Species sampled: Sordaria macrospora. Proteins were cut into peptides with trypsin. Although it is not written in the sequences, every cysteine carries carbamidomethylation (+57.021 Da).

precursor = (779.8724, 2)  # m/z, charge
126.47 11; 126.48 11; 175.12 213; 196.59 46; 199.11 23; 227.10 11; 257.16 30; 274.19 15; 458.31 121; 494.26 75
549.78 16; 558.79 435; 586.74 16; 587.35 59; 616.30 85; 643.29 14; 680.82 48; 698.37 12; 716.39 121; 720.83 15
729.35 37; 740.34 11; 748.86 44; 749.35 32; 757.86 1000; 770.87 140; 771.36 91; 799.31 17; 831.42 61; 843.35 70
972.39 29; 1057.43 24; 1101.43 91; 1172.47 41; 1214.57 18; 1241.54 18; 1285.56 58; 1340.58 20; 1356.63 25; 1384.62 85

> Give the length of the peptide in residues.
13 residues in total.

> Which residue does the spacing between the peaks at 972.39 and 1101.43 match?
The gap comes to 129.04. The residue that fits is glutamate (E), residue mass 129.04.

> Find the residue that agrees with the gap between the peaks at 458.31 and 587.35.
Subtraction gives 129.04, which matches the residue mass of glutamate (E) (129.04).

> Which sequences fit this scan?
TPEDERDEEALVR - 0.99

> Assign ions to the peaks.
* 175.12 = y1
* 199.11 = b2
* 227.10 = int PE
* 257.16 = y2-NH3
* 274.19 = y2
* 458.31 = y4
* 494.26 = y8++
* 549.78 = y9-H2O++
* 558.79 = y9++
* 586.74 = b10++
* 587.35 = y5
* 616.30 = y10++
* 643.29 = b11++
* 680.82 = y11++
* 698.37 = y6-H2O
* 716.39 = y6
* 720.83 = y12-NH3++
* 729.35 = y12++
* 770.87 = precursor-H2O++
* 771.36 = precursor-NH3++
* 831.42 = y7
* 843.35 = b7
* 972.39 = b8
* 1101.43 = b9
* 1172.47 = b10
* 1214.57 = y10-NH3
* 1285.56 = b11
* 1356.63 = a12
* 1384.62 = b12

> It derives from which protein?
DUF6987 domain-containing protein (SMACR_01815, A0A8S9A5T4), residues 797 to 809.